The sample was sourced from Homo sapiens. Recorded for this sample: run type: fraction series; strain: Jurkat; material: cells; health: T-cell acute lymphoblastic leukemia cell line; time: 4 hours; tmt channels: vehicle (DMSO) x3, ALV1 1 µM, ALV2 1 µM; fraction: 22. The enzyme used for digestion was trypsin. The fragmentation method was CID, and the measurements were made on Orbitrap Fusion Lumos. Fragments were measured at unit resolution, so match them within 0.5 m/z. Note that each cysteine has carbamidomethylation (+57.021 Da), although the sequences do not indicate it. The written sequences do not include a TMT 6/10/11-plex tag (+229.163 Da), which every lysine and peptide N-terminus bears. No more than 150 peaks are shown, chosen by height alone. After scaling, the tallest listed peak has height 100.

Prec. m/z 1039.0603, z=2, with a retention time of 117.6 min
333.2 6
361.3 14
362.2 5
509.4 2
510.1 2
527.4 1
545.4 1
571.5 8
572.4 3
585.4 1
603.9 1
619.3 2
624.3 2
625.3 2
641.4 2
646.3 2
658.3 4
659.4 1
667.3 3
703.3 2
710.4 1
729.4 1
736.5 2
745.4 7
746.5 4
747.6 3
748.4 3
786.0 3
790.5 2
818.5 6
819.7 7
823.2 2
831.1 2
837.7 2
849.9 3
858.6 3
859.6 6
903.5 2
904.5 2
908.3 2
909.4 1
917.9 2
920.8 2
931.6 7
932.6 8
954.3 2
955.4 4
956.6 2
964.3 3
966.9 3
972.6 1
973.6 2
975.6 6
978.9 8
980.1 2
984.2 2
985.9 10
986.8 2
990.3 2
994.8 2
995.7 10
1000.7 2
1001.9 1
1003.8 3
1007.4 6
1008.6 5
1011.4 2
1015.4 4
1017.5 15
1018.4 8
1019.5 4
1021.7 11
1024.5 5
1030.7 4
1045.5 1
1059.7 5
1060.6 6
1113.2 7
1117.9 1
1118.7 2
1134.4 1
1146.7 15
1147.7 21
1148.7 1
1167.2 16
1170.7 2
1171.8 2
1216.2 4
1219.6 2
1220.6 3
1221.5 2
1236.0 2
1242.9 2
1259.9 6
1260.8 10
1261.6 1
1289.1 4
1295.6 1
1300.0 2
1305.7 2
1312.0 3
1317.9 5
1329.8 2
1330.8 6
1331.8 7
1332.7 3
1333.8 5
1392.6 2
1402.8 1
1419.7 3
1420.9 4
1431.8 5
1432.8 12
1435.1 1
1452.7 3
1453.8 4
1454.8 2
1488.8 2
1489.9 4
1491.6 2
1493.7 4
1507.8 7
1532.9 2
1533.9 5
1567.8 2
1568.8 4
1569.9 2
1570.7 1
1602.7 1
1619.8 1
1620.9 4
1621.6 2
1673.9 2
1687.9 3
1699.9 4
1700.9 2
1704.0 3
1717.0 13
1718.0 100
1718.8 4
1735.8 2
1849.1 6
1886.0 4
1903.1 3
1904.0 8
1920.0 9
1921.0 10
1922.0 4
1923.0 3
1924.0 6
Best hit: MPSTTAISSNISSPVTVR
Confidence: confident
Calculated mass: 2076.1088 Da | Precursor mass error: -1.3 ppm | Bond coverage: 11 of 17 | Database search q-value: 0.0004 | Protein's organism: Homo sapiens | Residues whose order the peaks leave open: P2-T4, S9-N10, P14-V17
Ions assigned: y11+ 1146.7, b1+ 361.3, y17+ 1717.0, y5+ 571.5, b7+ 931.6, y7+ 745.4, a1+ 333.2, b6+ 818.5, y12+ 1259.9, y13+ 1330.8, y10+ 1059.7, y14+ 1431.8, b1+ isotope 362.2, b17-NH3+ 1886.0, y17-NH3+ 1699.9, b13-NH3+ 1489.9, y7+ isotope 746.5, y8+ 858.6, b11+ 1332.7, y5+ isotope 572.4, b12+ 1419.7, b17+ 1903.1, a7+ 903.5, b8-H2O+ 1000.7, b4+ 646.3, y17-NH3+ isotope 1700.9